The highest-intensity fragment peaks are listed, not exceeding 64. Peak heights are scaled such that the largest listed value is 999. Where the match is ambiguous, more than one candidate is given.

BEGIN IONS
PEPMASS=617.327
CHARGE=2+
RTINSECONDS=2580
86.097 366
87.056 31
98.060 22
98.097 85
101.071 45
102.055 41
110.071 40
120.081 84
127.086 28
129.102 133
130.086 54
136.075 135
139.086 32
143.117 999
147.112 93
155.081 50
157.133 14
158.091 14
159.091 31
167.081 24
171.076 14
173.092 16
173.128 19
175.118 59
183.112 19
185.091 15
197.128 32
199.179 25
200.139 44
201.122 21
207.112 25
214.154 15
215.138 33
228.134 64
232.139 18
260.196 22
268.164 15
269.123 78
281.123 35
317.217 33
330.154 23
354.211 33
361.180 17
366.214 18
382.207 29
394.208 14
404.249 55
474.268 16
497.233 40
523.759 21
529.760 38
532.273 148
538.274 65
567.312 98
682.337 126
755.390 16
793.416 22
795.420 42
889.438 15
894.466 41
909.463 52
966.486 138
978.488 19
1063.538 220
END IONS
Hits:
1. [Carbamidomethyl]-LPGNIDYSGLK, 0.90
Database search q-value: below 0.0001
Source protein: Protein fucoxanthin chlorophyll a/c protein (PTTT1_LOCUS50574, A0A8J9X892)
Taxon: Phaeodactylum tricornutum
Neutral mass: 1232.639 Da
Identified fragments: 143.117 [a(1)]; 86.097 [immonium L/I]; 1063.538 [y(10)]; 532.273 [y(10)++]; 966.486 [y(9)]; 136.075 [immonium Y]; 129.102 [y(1)-H2O]; 682.337 [y(6)]; 567.312 [y(5)]; 147.112 [y(1)]; 269.123 [int(PGN)]; 228.134 [int(NI)]; 404.249 [y(4)]; 130.086 [y(1)-NH3]; 909.463 [y(8)]; 155.081 [int(PG)]; 200.139 [int(NI-CO)]; 795.420 [y(7)]; 497.233 [int(PGNID)]; 317.217 [y(3)]; 87.056 [immonium N]; 382.207 [int(PGNI)]; 127.086 [int(PG-CO)]; 260.196 [y(2)]; 523.759 [y(10)-NH3++]; 268.164 [b(2)]

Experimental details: The sample comes from Phaeodactylum tricornutum. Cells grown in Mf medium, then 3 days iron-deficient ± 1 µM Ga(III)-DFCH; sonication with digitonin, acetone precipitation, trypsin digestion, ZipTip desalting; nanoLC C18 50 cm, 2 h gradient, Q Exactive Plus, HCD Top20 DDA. Sample conditions: material: cells. Protease: trypsin. Mass spectrometer used: Q Exactive Plus.